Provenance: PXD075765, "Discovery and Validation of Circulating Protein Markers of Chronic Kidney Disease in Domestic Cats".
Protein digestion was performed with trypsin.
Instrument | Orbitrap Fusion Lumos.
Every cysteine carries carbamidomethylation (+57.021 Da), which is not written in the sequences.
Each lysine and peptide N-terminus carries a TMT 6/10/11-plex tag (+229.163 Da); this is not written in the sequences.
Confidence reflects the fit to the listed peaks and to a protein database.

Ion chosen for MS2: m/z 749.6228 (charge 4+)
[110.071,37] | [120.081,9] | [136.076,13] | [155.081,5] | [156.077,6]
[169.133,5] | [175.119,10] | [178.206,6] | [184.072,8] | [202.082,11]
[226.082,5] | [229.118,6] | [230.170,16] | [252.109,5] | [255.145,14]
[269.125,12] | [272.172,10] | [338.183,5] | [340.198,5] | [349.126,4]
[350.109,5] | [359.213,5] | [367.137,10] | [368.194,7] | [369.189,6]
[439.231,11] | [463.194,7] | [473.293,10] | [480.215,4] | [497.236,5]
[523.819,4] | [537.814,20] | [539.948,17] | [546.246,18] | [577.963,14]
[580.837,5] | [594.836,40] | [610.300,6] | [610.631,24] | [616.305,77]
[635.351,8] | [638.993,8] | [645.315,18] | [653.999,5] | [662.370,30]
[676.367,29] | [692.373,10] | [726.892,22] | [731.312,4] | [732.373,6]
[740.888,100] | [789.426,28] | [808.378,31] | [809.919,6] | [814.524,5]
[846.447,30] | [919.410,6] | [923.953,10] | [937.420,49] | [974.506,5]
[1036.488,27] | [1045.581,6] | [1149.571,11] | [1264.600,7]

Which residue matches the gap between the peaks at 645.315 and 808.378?
They sit 163.063 apart, and that matches tyrosine (Y) (residue mass 163.063).

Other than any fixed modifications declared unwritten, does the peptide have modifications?
No.

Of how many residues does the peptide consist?
Its length is 20 residues.

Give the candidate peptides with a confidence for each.
ETQKENYEHNDLVEYVCNPR
Estimated confidence: high, 99%
Alternatives: none found

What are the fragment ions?
y1 (175.119) | y2 (272.172) | y4 (546.246) | y5 (645.315) | y6 (808.378) | y7 (937.420) | y8 (1036.488) | y9 (1149.571) | y10 (1264.600) | b1 (359.213) | b4(2+) (473.293) | b5(2+) (537.814) | b6(2+) (594.836) | b7(2+) (676.367) | b8(2+) (740.888) | b9(3+) (539.948) | b10(3+) (577.963) | b11(2+) (923.953) | b11(3+) (616.305) | b12(3+) (653.999) | y2-NH3 (255.145) | y3-NH3 (369.189) | y7-H2O (919.410) | b8-NH3(2+) (732.373) | internal DL (229.118) | internal HN (252.109) | internal HND (367.137) | imm H (110.071) | imm Y (136.076) | whole tag (230.170)

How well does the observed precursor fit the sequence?
Since the calculated m/z is 749.6210, the error works out to +2.5 ppm.

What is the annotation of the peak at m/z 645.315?
m/z 645.315 = y5; the last 5 residues (VCNPR), charge 1+.